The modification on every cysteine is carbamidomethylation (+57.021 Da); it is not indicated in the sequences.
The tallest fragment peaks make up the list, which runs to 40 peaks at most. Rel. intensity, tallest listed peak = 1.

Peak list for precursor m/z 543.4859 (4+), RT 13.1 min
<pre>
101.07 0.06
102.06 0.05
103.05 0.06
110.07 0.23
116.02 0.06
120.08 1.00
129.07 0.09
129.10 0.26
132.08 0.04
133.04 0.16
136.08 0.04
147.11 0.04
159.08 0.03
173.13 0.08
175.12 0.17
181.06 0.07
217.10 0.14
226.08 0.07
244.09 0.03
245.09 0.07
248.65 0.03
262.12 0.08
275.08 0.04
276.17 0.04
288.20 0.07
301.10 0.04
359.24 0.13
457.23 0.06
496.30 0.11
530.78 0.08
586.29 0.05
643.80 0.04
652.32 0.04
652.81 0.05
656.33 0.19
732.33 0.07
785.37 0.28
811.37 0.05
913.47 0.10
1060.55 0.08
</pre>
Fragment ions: y1 at 175.12 | y2 at 288.20 | y3 at 359.24 | y4 at 496.30 | y4 2+ at 248.65 | y5 at 656.33 | y6 at 785.37 | y7 at 913.47 | y7 2+ at 457.23 | y8 at 1060.55 | y8 2+ at 530.78 | y10 2+ at 652.32 | y11 2+ at 732.33 | y13 2+ at 811.37 | b2 at 262.12 | y9-H2O 2+ at 586.29 | y10-NH3 2+ at 643.80 | b2-NH3 at 245.09 | internal GT at 159.08 | internal NE-H2O at 226.08 | internal NE at 244.09 | internal CN at 275.08 | internal FK at 276.17 | Imm-Q at 101.07 | Imm-E at 102.06 | Imm-H at 110.07 | Imm-F at 120.08 | Imm-C(cam) at 133.04 | y10 2+ isotope at 652.81
First choice: FNQCGTCNEFKECHAIR - almost certain
Mods: only the fixed ones
Monoisotopic mass: 2169.9143 Da
Precursor error: +0.1 ppm
Protein: Cathepsin Z (CTSZ, Q9UBR2)
Organism: Homo sapiens
Measured neutral mass: 2169.914 Da

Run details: Origin (species): Homo sapiens. The protein sample was treated with trypsin for digestion. Fragmentation method: HCD.